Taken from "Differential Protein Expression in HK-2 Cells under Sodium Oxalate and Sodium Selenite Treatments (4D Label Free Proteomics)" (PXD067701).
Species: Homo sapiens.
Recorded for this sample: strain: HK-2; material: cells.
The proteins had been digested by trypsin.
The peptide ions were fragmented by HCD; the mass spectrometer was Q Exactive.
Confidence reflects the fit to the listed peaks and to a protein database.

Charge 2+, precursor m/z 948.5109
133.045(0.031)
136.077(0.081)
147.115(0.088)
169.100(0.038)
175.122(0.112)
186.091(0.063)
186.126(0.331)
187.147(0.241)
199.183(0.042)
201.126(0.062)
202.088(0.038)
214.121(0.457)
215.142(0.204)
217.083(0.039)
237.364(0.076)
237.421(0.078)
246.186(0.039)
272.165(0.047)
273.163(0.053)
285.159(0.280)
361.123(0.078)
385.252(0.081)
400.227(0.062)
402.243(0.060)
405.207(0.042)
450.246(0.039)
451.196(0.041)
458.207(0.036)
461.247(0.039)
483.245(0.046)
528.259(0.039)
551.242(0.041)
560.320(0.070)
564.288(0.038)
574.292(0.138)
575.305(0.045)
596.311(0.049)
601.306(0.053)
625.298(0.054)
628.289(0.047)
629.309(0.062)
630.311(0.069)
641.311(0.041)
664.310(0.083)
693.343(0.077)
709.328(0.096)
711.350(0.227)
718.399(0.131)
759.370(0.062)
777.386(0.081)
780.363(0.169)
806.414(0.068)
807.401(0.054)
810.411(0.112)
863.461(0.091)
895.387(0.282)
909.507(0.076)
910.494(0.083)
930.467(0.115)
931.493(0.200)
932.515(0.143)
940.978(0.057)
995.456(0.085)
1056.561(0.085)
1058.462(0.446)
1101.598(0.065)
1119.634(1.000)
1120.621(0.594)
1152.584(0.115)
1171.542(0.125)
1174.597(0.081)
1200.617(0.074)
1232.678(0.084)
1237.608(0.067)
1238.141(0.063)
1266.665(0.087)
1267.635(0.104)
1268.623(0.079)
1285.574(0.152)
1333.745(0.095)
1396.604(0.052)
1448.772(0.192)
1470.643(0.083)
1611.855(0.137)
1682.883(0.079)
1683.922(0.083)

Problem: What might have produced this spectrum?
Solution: NVAYDTLPIVVHGN[+0.9840]GPTK
Posterior probability: 95%

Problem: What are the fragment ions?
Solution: 147.115 y1, 402.243 y4, 574.292 y6, 711.350 y7, 810.411 y8, 909.507 y9, 1119.634 y11, 560.320 y11^2+, 1232.678 y12, 1333.745 y13, 1448.772 y14, 1611.855 y15, 806.414 y15^2+, 1682.883 y16, 214.121 b2, 285.159 b3, 664.310 b6, 777.386 b7, 693.343 y7-18, 1101.598 y11-18, 759.370 b7-18, 186.126 a2, 136.077 imm Y

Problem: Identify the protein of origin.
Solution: Multifunctional procollagen lysine hydroxylase and glycosyltransferase LH3 (PLOD3, O60568), residues 242 to 259.

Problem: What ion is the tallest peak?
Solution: For m/z 1119.634, the assignment is y11: the last 11 residues (PIVVHGNGPTK), charge 1+.

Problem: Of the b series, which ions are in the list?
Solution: b2, b3, b6 and b7.

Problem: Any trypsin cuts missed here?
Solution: No.